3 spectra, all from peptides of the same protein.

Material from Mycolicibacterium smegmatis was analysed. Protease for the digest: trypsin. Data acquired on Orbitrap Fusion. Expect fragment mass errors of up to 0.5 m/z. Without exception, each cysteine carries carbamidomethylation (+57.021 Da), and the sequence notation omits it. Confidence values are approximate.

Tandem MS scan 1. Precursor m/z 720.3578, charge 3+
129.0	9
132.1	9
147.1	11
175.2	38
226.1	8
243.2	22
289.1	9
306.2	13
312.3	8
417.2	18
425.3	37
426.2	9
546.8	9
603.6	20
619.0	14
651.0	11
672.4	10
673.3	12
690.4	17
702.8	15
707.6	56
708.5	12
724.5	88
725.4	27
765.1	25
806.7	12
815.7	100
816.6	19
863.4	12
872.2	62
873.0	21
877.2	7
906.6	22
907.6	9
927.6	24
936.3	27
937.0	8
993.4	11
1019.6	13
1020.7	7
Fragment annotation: 147.1 [a2], 175.2 [y1], 289.1 [b3], 312.3 [y2], 417.2 [b4], 425.3 [y3], 426.2 [y3 isotope], 546.8 [y9 2+], 603.6 [y10 2+ or b11-H2O 2+], 707.6 [y12 2+], 724.5 [y6], 725.4 [y6 isotope], 765.1 [y13 2+], 815.7 [y14 2+], 872.2 [y15 2+], 936.3 [y8 or y16 2+], 993.4 [y17 2+ or b18 2+]
Top candidate: SSNQLTDAHLRPDPSDIHR
Chance of being right: 99%

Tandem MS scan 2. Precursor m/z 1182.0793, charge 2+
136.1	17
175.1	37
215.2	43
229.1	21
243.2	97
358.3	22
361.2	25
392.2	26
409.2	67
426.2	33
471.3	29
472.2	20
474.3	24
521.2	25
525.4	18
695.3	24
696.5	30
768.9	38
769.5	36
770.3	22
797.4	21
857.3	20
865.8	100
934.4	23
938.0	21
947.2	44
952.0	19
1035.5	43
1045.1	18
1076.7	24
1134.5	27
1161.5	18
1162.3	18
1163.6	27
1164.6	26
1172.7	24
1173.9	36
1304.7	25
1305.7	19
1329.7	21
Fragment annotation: 136.1 [immonium Y], 175.1 [y1], 215.2 [a2], 243.2 [b2], 392.2 [y3-NH3], 409.2 [y3], 471.3 [b4], 696.5 [y6], 797.4 [y7], 865.8 [y17 2+], 934.4 [y8], 938.0 [y18-H2O 2+], 947.2 [y18 2+], 1035.5 [y9], 1134.5 [y10], 1173.9 [precursor-NH3 2+], 1304.7 [y12], 1305.7 [y12 isotope]
Top candidate: LEIDYPGVGDAVVTHTTADAYR
Chance of being right: 99%

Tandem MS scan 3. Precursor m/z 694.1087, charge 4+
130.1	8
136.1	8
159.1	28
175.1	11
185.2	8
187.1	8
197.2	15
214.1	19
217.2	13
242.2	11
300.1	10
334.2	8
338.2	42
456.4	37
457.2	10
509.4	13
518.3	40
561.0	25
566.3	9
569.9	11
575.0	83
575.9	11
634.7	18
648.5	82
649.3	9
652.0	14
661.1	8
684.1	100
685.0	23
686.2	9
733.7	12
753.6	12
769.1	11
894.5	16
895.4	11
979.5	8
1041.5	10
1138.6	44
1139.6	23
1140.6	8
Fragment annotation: 136.1 [immonium Y], 175.1 [y1], 338.2 [y2], 456.4 [b12 3+], 518.3 [b9 2+], 566.3 [y4], 569.9 [y9 2+], 575.0 [b10 2+], 648.5 [b11 2+], 684.1 [b12 2+], 733.7 [b13 2+], 769.1 [b14 2+], 894.5 [y7], 895.4 [y7 isotope], 1041.5 [y8], 1138.6 [y9], 1139.6 [y9 isotope]
Top candidate: HVM(+15.99)QHLESGLFAVAVPFTNLIDYR
Chance of being right: 99%

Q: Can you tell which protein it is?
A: 1,4-alpha-glucan branching enzyme GlgB (glgB, A0R1Y4).

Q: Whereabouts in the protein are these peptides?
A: SSNQLTDAHLRPDPSDIHR (4-22), HVMQHLESGLFAVAVPFTNLIDYR (65-88), LEIDYPGVGDAVVTHTTADAYR (89-110).

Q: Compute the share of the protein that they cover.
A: The protein has 736 residues and they cover 65 of them (9%).